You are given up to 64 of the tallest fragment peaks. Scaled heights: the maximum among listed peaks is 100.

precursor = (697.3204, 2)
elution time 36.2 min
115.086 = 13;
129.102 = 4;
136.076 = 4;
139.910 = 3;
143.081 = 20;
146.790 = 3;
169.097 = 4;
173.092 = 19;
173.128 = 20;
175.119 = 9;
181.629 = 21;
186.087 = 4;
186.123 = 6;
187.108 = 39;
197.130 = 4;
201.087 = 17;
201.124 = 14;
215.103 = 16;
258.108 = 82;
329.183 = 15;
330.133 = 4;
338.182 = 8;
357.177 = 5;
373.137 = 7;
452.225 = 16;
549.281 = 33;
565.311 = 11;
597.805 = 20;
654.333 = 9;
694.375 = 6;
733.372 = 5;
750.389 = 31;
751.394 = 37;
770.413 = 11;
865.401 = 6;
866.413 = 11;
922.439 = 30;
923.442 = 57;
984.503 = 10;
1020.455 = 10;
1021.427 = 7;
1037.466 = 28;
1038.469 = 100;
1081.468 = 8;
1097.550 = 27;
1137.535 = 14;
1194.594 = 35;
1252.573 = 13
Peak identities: 115.09 is a2; 136.08 is Imm-Y; 143.08 is b2; 175.12 is y1; 186.09 is GQ internal; 187.11 is DV-CO internal; 215.10 is DV internal; 258.11 is b3; 329.18 is a4; 338.18 is y2; 357.18 is b4; 452.23 is y3; 565.31 is y4; 750.39 is y6; 922.44 is y8; 1037.47 is y9
ID: AADVDGDGQINYR
Match confidence: high, 99%
Calculated mass: 1392.6270 Da
Precursor error: -0.5 ppm
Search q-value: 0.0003
Order not fixed by the main ion series: G6-D7, G8-Q9

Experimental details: Origin (species): Arabidopsis thaliana. Experimental condition: genotype: DCS3 overexpression (HA tag); treatment: immunoprecipitation bait DCS3 (HA tag). The proteins were cleaved with trypsin. Data were collected with HCD fragmentation on Orbitrap Fusion.